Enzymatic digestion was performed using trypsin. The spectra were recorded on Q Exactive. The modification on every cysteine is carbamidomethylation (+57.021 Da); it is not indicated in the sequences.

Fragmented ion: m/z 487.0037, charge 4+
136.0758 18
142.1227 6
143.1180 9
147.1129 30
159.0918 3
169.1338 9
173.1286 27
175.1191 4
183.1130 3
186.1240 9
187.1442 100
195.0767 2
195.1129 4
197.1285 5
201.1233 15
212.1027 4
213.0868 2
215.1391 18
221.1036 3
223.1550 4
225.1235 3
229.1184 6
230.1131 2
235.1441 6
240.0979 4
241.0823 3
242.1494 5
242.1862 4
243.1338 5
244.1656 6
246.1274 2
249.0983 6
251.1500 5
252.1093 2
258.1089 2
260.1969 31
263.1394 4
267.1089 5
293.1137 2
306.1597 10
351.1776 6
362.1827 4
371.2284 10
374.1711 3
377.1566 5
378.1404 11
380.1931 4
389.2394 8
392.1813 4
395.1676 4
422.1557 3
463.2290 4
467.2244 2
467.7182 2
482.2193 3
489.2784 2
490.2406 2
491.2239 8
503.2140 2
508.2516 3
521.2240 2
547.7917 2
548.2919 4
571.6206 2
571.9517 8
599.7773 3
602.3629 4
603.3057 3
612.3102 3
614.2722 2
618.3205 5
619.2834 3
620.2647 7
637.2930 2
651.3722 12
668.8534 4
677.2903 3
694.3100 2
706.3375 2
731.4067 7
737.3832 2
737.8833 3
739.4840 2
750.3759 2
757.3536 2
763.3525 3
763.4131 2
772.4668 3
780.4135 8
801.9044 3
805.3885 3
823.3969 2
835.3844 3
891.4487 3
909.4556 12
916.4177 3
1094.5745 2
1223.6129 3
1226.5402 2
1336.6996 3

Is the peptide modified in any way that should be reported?
No, nothing to report.

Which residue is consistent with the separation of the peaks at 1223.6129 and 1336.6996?
A residue mass of 113.0841, that of leucine or isoleucine (L/I), matches the observed gap of 113.0867.

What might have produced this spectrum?
TLQEHLEGKEEYVELK (prob. 0.99)

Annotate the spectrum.
187.1442 [a2] | 260.1969 [y2] | 147.1129 [y1] | 136.0758 [imm. Y] | 215.1391 [b2] | 201.1233 [int(VE-28)] | 909.4556 [y7] | 651.3722 [y5] | 371.2284 [y3-18] | 186.1240 [int(GK)] | 389.2394 [y3] | 780.4135 [y6] | 235.1441 [int(YV-28)] | 229.1184 [int(VE)] | 249.0983 [int(EH-18)] | 251.1500 [int(HL)] | 267.1089 [int(EH)] | 243.1338 [int(LE)] | 197.1285 [b2-18] | 242.1494 [int(LQ)] | 377.1566 [int(QEH-18)] | 392.1813 [int(EYV)] | 668.8534 [y11^2] | 380.1931 [int(EHL)] | 362.1827 [int(EHL-18)] | 395.1676 [int(QEH)] | 240.0979 [int(QE-18)] | 242.1862 [y2-18] | 263.1394 [int(YV)] | 223.1550 [int(HL-28)] | 422.1557 [int(EEY)] | 737.8833 [y12^2 isotope] | 1223.6129 [y10] | 374.1711 [int(EYV-18)] | 801.9044 [y13^2] | 508.2516 [int(LQEH)] | 891.4487 [y7-18] | 225.1235 [int(LE-18)] | 612.3102 [y10^2] | 603.3057 [y10-18^2] | 1336.6996 [y11] | 1094.5745 [y9] | 521.2240 [int(EEYV)] | 547.7917 [y9^2] | 737.3832 [y12^2] | 230.1131 [int(QE-28)] | 293.1137 [int(EY)] | 258.1089 [int(QE)]

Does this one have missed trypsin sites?
The chain stayed uncut after K9, which makes 1.

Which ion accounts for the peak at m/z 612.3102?
m/z 612.3102 represents y10^2, namely the last 10 residues (EGKEEYVELK), charge 2+.

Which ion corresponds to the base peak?
mz=187.1442; ion=a2; description=the first 2 residues (TL), charge 1+, minus CO

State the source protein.
Ribosome binding protein 1a (A0A8C4D7X6), residues 1099 to 1114.